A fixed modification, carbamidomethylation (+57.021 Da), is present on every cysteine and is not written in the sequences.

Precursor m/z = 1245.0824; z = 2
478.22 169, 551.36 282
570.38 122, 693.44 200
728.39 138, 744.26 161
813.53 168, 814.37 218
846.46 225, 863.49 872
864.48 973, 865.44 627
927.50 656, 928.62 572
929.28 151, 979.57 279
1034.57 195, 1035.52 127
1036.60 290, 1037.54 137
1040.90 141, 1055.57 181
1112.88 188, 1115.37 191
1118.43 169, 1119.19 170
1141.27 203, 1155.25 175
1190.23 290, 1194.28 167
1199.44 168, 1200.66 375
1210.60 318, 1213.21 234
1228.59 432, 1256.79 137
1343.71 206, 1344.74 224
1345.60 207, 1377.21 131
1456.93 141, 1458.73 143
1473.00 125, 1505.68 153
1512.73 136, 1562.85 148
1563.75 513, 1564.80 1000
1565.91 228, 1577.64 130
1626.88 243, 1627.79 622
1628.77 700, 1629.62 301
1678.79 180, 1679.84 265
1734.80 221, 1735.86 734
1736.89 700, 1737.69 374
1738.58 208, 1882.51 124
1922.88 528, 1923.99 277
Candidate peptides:
1. IPSASIWGNGYSGYGN[Deamidated]GITN[Deamidated]TTTR | 0.45
2. IPSASIWGN[Deamidated]GYSGYGN[Deamidated]GITNTTTR | 0.40
3. something else | 0.15
The peaks do not settle the modification site.
Source protein: SWI/SNF chromatin-remodeling complex subunit SNF5 (SNF5, P18480) | Location: 402-425 | Observed mass: 2488.150 Da
Peak annotations (best match):
| m/z | ion |
|---|---|
| 478.22 | y4 |
| 864.48 | y8 |
| 979.57 | y9 |
| 1036.60 | y10 |
| 1199.44 | y11 |
| 1256.79 | y12 |
| 1343.71 | y13 |
| 1563.75 | y15 |
| 1734.80 | y17 |
| 846.46 | y8-H2O |
| 551.36 | b6-H2O |
| 865.44 | y8 M+1 |
| 1037.54 | y10 M+1 |

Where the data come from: The sample was sourced from Saccharomyces cerevisiae. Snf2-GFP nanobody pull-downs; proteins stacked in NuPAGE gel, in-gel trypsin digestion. Conditions of this sample: material: Snf2-GFP affinity purification; extract: GFP nanobody pull-down, in-gel trypsin digest. The sample was digested using trypsin. Instrument used: Orbitrap Fusion. Fragment m/z values are accurate only to about 0.5.